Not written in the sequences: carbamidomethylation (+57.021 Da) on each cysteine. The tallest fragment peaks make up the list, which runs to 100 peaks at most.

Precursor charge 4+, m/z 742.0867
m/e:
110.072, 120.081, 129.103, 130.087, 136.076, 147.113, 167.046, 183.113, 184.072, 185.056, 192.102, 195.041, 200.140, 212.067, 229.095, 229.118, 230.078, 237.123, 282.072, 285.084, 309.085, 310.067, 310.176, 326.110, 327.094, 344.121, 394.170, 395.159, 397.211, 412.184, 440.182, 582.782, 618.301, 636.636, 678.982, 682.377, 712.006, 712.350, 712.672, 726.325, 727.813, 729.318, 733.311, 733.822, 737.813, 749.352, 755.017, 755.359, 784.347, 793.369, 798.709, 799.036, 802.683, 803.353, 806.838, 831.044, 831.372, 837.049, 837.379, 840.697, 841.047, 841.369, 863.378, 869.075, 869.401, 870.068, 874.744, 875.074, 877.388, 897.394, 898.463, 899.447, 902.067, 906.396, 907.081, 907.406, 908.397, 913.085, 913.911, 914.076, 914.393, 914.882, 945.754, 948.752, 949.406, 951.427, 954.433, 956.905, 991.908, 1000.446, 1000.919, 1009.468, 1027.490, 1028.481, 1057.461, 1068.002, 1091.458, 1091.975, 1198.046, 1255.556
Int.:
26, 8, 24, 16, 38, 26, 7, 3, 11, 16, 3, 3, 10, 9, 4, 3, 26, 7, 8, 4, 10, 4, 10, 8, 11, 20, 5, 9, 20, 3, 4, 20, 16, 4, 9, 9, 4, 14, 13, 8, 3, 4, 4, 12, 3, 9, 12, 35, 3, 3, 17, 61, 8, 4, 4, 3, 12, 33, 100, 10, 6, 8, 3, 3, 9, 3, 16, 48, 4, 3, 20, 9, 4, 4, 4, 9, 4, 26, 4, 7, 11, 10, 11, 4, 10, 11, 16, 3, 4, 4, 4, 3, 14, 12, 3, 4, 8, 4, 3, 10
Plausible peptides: {"NNN(deam)IDMEVERPSNSEAHETDTAISYK": "doubtful", "NN(deam)NIDMEVERPSNSEAHETDTAISYK": "doubtful", "NNNIDMEVERPSN(deam)SEAHETDTAISYK": "doubtful", "N(deam)NNIDMEVERPSNSEAHETDTAISYK": "doubtful"}
The fragments leave the site open.
Protein match: Cordon-bleu protein-like 1 (COBLL1, Q53SF7)
Position in protein: 552-577
Species: Homo sapiens
Annotation for the leading candidate:
mz,ion
147.113,y1
310.176,y2
397.211,y3
682.377,y6
898.463,y8
1027.490,y9
582.782,y10 2+
618.301,y11 2+
726.325,y13 2+
678.982,y18 3+
712.006,y19 3+
755.017,y20 3+
798.709,y21 3+
837.049,y22 3+
874.744,y23 3+
913.085,y24 3+
229.095,b2
344.121,b3
129.103,y1-H2O
130.087,y1-NH3
1009.468,y9-H2O
212.067,b2-NH3
326.110,b3-H2O
327.094,b3-NH3
440.182,b4-NH3
737.813,precursor-NH3 4+
110.072,immonium H
136.076,immonium Y

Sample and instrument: Sample: Homo sapiens. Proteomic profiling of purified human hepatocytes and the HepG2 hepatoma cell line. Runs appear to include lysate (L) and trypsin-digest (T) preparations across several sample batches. Sample details: method: Q Exactive, LC-MS/MS. Digestion was done with trypsin. Peptide fragmentation: HCD.